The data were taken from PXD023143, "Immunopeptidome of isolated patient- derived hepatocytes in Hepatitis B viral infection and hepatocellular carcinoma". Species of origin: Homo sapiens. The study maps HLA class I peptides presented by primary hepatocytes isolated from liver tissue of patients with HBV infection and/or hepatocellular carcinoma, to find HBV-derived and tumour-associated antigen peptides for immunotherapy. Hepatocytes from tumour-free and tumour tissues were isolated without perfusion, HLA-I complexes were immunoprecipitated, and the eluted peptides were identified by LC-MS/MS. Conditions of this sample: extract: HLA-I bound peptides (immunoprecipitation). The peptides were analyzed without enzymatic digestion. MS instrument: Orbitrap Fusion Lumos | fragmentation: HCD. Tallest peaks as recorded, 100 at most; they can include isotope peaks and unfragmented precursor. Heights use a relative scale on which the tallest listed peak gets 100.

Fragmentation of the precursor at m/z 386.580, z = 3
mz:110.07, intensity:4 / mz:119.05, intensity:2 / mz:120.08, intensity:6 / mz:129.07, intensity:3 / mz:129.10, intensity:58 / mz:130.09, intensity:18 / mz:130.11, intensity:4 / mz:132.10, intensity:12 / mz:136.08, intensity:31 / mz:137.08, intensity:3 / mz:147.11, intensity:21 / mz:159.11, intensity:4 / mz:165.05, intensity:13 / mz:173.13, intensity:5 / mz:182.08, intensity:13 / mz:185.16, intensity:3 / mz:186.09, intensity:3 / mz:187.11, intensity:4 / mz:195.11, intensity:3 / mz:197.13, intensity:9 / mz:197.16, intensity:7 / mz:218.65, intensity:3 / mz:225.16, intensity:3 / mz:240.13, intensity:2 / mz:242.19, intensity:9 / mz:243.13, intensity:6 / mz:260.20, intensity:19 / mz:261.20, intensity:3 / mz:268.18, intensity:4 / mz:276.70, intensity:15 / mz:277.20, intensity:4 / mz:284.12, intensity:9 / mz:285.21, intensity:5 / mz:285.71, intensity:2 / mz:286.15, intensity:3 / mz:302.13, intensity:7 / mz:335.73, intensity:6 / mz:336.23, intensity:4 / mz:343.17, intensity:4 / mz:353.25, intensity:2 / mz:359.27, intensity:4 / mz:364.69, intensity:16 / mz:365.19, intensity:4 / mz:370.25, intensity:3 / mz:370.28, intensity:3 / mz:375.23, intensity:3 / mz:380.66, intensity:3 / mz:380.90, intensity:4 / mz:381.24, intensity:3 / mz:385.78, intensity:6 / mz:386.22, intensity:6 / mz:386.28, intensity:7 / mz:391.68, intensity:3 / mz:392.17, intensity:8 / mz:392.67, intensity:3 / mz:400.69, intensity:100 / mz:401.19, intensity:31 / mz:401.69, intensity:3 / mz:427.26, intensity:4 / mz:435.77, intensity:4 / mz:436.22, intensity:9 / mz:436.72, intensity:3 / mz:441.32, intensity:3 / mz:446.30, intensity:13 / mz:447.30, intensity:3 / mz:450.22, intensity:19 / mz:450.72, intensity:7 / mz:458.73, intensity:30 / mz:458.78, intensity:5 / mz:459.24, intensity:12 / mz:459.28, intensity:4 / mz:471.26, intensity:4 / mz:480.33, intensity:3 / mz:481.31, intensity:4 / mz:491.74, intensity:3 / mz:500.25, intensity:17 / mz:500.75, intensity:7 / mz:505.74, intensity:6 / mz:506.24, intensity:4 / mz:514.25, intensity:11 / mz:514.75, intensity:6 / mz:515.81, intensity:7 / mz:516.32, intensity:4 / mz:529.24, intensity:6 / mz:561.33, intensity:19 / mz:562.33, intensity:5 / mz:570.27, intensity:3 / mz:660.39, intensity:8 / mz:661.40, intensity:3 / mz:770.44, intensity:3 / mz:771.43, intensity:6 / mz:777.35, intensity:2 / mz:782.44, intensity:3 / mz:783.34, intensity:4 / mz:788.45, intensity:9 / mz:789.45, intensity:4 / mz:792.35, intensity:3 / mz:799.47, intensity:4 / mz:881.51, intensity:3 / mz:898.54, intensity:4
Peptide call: KIKQVDSVLK
How sure: near certain, 99%
PTMs: none; Elemental formula: C52H96N14O15; Backbone bonds with an ion: 8 of 9; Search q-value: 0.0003; Neutral mass: 1156.718 Da
Fragment annotation:
147.11: y1
260.20: y2
359.27: y3
446.30: y4
561.33: y5
660.39: y6
788.45: y7
458.78: y8^2
242.19: b2
370.28: b3
799.47: b7
898.54: b8
129.10: y1-H2O
130.09: y1-NH3
770.44: y7-H2O
771.43: y7-NH3
225.16: b2-NH3
353.25: b3-NH3
480.33: b4-H2O
481.31: b4-NH3
782.44: b7-NH3
881.51: b8-NH3
380.90: parent-NH3^3
284.12: internal VDS-H2O
302.13: internal VDS
370.25: internal IKQ
130.11: y1-H2O 13C
261.20: y2 13C
381.24: parent-NH3^3 13C
447.30: y4 13C
459.28: y8^2 13C
562.33: y5 13C
661.40: y6 13C
789.45: y7 13C